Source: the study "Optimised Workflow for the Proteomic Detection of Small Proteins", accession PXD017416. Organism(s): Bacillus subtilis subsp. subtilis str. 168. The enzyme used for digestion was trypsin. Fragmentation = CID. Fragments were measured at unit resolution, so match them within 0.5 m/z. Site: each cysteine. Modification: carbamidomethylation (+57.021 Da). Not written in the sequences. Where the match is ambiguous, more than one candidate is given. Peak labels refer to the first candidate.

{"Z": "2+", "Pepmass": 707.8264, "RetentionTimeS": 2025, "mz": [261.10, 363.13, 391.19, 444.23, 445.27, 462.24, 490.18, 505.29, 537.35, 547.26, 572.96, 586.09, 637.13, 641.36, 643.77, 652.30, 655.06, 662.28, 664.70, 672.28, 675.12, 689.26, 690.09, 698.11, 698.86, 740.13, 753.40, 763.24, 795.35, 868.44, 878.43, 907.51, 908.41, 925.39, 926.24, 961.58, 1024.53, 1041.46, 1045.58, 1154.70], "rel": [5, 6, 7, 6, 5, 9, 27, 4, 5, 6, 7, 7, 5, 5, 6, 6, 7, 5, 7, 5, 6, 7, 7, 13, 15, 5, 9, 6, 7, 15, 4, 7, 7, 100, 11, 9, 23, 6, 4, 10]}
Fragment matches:
261.10: y2
537.35: y4
652.30: y5
753.40: y6
868.44: y7
925.39: y8
1024.53: y9
643.77: y11²⁺
391.19: b4
490.18: b5
547.26: b6
662.28: b7
763.24: b8
878.43: b9
1041.46: b10
907.51: y8-H2O
908.41: y8-NH3
363.13: a4
462.24: a5
1154.70: b11 or y10-NH3
698.86: precursor-H2O²⁺
926.24: y8 13C
Interpretation: GADFVGDTDYINK (very high)
Elemental formula: C62H91N15O23
Calculated monoisotopic mass: 1413.6412 Da
Mass error: -2.1 ppm
Bond coverage: 9 of 12
Neutral mass: 1413.638 Da
Cleavage: one end was not made by the enzyme